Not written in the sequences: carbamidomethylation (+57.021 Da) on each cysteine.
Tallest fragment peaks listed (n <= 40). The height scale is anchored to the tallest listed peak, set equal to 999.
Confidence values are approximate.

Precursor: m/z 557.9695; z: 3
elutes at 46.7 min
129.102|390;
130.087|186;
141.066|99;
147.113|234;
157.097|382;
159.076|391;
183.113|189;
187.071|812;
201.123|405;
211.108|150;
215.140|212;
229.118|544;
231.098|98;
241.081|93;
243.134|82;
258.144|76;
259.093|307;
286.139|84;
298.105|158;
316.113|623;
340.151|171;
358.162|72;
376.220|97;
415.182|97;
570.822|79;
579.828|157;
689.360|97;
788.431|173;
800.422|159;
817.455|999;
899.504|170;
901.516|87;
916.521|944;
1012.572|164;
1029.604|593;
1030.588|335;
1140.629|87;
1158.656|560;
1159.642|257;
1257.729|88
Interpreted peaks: [(147.113, "y1 +K"), (376.220, "y3 +TQ"), (817.455, "y7"), (916.521, "y8 +V"), (1029.604, "y9 +I"), (1158.656, "y10 +E"), (579.828, "y10++"), (1257.729, "y11 +V"), (157.097, "b2 +VG"), (286.139, "b3 +E"), (415.182, "b4 +E"), (130.087, "y1-NH3"), (800.422, "y7-NH3"), (899.504, "y8-NH3"), (1012.572, "y9-NH3"), (1140.629, "y10-H2O"), (570.822, "y10-H2O++"), (129.102, "a2"), (258.144, "a3"), (159.076, "int(GE-CO)"), (187.071, "int(GE)"), (201.123, "int(EV-CO)"), (211.108, "int(EV-H2O)"), (215.140, "int(EI-CO)"), (229.118, "int(EV)"), (231.098, "int(EE-CO)"), (241.081, "int(EE-H2O)"), (243.134, "int(EI)"), (259.093, "int(EE)"), (298.105, "int(GEE-H2O)"), (316.113, "int(GEE)"), (340.151, "int(EEV-H2O)"), (358.162, "int(EEV)")]
Candidate: VGEEVEIVGLRDTQK
Confidence: weak
Close rivals: VGEEVEIVGIRDTQK - weak

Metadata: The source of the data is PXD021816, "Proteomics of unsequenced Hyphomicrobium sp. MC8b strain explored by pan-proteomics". Sample source (organism): Hyphomicrobium sp. MC8b. Sample details: strain: MC8b; material: cells; medium: mineral minimal medium; time: exponential phase; genome: PRJEB40967. Proteins were subjected to digestion with trypsin. Source instrument: Q Exactive HF.